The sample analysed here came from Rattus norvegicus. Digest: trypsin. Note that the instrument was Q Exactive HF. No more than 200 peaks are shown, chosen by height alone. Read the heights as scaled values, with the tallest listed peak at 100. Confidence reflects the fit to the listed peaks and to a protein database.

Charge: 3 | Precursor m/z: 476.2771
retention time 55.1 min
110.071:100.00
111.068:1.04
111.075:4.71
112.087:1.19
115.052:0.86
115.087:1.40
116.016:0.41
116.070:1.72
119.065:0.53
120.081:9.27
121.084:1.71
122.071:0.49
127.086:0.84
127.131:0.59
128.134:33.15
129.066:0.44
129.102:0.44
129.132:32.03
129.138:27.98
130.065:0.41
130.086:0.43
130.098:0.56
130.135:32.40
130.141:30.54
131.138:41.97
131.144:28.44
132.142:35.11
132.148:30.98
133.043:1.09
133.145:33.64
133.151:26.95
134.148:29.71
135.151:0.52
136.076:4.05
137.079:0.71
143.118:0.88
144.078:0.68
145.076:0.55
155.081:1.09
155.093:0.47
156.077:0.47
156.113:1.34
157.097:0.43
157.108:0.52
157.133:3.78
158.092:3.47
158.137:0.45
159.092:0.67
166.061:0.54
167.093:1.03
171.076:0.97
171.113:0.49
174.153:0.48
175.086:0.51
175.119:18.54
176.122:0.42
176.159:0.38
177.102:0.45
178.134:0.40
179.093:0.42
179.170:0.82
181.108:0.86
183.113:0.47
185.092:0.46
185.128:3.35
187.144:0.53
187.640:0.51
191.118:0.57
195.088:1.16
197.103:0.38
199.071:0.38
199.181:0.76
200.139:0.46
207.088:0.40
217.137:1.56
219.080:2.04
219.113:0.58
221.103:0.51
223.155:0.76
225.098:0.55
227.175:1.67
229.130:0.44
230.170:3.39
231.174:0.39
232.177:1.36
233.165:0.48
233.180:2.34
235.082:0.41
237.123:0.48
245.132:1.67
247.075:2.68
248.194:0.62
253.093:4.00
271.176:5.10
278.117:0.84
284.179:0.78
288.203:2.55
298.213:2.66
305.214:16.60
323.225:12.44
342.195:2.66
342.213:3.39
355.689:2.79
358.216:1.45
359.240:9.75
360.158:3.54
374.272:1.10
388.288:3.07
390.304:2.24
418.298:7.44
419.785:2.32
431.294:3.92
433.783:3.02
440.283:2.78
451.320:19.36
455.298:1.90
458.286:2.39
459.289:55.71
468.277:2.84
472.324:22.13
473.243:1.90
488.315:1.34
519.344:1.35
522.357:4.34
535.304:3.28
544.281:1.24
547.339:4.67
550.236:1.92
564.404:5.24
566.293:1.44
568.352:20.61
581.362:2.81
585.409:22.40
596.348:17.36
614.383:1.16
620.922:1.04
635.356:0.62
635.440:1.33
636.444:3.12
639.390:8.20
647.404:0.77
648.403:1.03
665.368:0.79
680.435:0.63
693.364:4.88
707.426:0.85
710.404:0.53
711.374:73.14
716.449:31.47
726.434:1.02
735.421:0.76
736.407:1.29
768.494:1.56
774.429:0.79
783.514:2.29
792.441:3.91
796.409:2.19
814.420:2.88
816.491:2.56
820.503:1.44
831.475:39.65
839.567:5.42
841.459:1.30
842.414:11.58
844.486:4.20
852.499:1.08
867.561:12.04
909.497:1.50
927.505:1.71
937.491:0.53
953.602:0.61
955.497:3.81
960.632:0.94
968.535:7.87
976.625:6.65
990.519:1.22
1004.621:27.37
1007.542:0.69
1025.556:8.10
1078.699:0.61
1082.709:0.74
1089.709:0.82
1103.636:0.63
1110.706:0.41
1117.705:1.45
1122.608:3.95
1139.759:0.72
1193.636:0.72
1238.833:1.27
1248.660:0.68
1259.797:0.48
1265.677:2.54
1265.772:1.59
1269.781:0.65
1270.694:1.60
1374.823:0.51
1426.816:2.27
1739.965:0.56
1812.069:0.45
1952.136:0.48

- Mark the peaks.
  110.071 -> imm. H, 111.075 -> imm. H isotope, 112.087 -> imm. R-NH3, 127.131 -> reporter ion, 128.134 -> reporter ion, 129.132 -> reporter ion, 129.138 -> reporter ion, 130.135 -> reporter ion, 130.141 -> reporter ion, 131.138 -> reporter ion, 131.144 -> reporter ion, 132.142 -> reporter ion, 132.148 -> reporter ion, 133.145 -> reporter ion, 133.151 -> reporter ion, 134.148 -> reporter ion, 135.151 -> reporter ion, 157.108 -> y(1)-H2O, 157.133 -> internal LA-CO, 158.092 -> y(1)-NH3, 158.137 -> internal LA-CO isotope, 167.093 -> internal GH-CO, 175.119 -> y(1), 176.122 -> y(1) isotope, 185.128 -> internal LA, 195.088 -> internal GH, 199.181 -> internal LL-CO, 217.137 -> internal ML-CO, 219.080 -> internal DM-CO, 225.098 -> internal HD-CO, 227.175 -> internal LL, 245.132 -> internal ML, 247.075 -> internal DM, 253.093 -> internal HD, 271.176 -> y(2)-NH3, 288.203 -> y(2), 298.213 -> internal LLA, 305.214 -> whole tag, 342.213 -> y(3)-NH3, 358.216 -> internal MLL, 359.240 -> y(3), 360.158 -> internal DML, 374.272 -> a(1), 431.294 -> a(2), 455.298 -> y(4)-NH3, 459.289 -> b(2), 472.324 -> y(4), 473.243 -> internal DMLL, 568.352 -> a(3), 585.409 -> y(5), 596.348 -> b(3), 693.364 -> b(4)-H2O, 711.374 -> b(4), 716.449 -> y(6), 814.420 -> a(5), 831.475 -> y(7), 842.414 -> b(5), 927.505 -> a(6), 937.491 -> b(6)-H2O, 955.497 -> b(6), 968.535 -> y(8), 1007.542 -> y(9)-H2O, 1025.556 -> y(9), 1426.816 -> p

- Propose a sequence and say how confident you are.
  {"[TMTpro]-PGHDMLLAIR": 0.99}

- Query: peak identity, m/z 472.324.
  m/z 472.324 is identified as y(4), representing the last 4 residues (LAIR), charge 1+.

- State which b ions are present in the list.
  b2, b3, b4, b5 and b6.